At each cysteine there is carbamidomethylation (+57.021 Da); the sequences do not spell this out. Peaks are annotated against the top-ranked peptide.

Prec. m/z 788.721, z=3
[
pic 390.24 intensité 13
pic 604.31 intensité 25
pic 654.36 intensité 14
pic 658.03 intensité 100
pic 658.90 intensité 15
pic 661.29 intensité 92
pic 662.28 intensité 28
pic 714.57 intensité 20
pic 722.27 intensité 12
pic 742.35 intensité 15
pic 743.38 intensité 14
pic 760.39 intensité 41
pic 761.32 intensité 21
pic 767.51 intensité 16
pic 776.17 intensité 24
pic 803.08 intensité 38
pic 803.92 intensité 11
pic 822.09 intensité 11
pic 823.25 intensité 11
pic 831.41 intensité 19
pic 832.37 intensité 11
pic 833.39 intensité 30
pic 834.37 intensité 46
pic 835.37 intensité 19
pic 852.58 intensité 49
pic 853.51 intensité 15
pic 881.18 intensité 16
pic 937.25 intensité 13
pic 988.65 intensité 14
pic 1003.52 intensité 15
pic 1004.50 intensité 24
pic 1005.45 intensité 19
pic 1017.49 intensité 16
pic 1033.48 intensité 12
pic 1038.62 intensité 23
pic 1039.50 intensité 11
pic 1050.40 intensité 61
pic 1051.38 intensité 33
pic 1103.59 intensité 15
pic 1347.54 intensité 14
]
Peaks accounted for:
- 390.24: y3
- 604.31: y5
- 661.29: y6
- 760.39: y7
- 831.41: y8
- 1017.49: y9
- 658.03: y12++
- 714.57: y13++
- 822.09: y15++
- 722.27: b6
- 823.25: b7
- 937.25: b8
- 1050.40: b9
- 1347.54: b12
- 767.51: b13++
- 803.08: b14++
- 852.58: b15++
- 881.18: b16++
- 1038.62: b19++
- 742.35: y7-H2O
- 1033.48: b9-NH3
- 662.28: y6 13C
- 761.32: y7 13C
- 832.37: y8 13C
- 1051.38: b9 13C
Best match: VDEYSQTNIPSIWAVGDVTNR (confident, 99%)
Calculated mass: 2363.1394 Da; Intensity explained: 71%; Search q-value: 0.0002; Protein: GRase (KP509_22G081700, A0A8T2SA43); Protein positions: 260-280; Precursor neutral mass: 2363.141 Da

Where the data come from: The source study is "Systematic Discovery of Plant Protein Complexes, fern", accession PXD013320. Derived from Ceratopteris richardii. Experimental condition: run type: fraction series; material: frond extract; extract: native extract, size exclusion chromatography. Digestion of the proteins employed trypsin. Mass spectrometer used: Orbitrap Fusion. Fragment tolerance: 0.5 m/z.